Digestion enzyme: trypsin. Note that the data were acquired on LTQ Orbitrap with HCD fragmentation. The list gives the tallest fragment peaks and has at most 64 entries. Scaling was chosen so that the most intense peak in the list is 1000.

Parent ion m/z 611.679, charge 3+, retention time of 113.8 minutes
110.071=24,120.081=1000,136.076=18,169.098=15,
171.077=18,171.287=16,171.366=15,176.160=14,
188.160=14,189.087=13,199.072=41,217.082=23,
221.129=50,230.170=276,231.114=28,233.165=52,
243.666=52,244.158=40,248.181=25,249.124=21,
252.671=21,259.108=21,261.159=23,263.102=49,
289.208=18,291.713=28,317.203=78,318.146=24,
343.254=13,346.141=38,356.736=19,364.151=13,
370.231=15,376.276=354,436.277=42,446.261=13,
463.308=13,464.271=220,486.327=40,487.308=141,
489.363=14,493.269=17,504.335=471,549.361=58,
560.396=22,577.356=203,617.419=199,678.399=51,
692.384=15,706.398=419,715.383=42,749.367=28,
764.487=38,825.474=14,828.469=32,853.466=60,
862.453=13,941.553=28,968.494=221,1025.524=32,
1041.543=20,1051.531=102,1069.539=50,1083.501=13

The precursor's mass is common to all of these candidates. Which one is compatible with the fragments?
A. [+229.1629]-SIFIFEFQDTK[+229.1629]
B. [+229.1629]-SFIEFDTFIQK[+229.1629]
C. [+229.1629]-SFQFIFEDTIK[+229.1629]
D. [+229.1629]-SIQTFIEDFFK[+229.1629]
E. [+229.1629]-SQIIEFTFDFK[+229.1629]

Candidate B.

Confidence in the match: 99%
Fragment assignments:
| m/z | ion |
|---|---|
| 120.081 | immonium F |
| 504.335 | y2 |
| 706.398 | b4 |
| 376.276 | y1 |
| 230.170 | cleaved tag |
| 968.494 | b6 |
| 464.271 | b2 |
| 577.356 | b3 |
| 617.419 | y3 |
| 487.308 | y2-NH3 |
| 1051.531 | b7-H2O |
| 317.203 | b1 |
| 853.466 | b5 |
| 549.361 | a3 |
| 233.165 | int FI-CO |
| 678.399 | a4 |
| 1069.539 | b7 |
| 221.129 | int TF-CO |
| 263.102 | int FD |
| 436.277 | a2 |
| 199.072 | int DT-H2O |
| 244.158 | y2-NH3++ |
| 486.327 | y2-H2O |
| 346.141 | int FDT-H2O |
| 764.487 | y4 |
| 231.114 | int TF-H2O |
| 217.082 | int DT |
| 261.159 | int FI |
| 249.124 | int TF |
| 252.671 | y2++ |
| 1041.543 | a7 |
| 289.208 | a1 |
| 825.474 | a5 |
| 189.087 | int DT-CO |
| 364.151 | int FDT |
| 446.261 | b2-H2O |